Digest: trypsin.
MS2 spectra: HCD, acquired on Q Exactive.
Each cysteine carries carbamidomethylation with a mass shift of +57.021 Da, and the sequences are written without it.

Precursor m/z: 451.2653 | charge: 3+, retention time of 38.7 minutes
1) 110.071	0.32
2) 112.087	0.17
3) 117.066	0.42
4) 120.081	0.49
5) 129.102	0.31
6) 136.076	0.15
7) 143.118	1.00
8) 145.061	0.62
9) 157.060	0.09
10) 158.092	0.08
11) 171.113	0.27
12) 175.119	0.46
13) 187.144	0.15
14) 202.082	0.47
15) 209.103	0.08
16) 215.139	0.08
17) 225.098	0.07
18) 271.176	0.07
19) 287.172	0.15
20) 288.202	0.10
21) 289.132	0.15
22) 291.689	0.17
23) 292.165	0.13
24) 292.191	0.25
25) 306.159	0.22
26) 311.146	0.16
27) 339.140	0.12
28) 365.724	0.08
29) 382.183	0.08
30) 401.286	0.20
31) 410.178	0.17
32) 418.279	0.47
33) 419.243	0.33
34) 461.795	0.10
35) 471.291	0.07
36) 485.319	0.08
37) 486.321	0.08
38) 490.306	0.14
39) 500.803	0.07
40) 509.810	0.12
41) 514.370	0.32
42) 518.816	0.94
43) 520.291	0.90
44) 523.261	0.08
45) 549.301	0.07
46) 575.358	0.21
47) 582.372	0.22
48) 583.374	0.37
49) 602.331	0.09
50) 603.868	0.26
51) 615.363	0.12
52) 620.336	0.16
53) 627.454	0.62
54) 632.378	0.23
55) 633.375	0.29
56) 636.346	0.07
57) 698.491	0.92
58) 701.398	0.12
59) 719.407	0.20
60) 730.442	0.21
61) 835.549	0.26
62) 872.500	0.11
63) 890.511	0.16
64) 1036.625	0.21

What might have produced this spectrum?
GIYKGTVLTLMR (99%)

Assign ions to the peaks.
112.09 [imm(R-NH3)] | 136.08 [imm(Y)] | 143.12 [a2] | 158.09 [y1-NH3] | 171.11 [b2] | 175.12 [y1] | 287.17 [internal KGT] | 289.13 [y2-NH3] | 306.16 [y2] | 419.24 [y3] | 500.80 [y9-H2O++] | 509.81 [y9++] | 520.29 [y4] | 602.33 [b6-H2O] | 615.36 [y5-H2O] | 620.34 [b6] | 633.38 [y5] | 701.40 [b7-H2O] | 719.41 [b7] | 872.50 [y8-H2O] | 890.51 [y8]
Another precursor seems to contribute: SGGLGGSHALLLLR/3 at m/z 450.93, with 145.06 [b2] | 202.08 [b3] | 288.20 [y2] | 401.29 [y3] | 514.37 [y4] | 627.45 [y5] | 698.49 [y6] | 835.55 [y7] | 1036.63 [y10]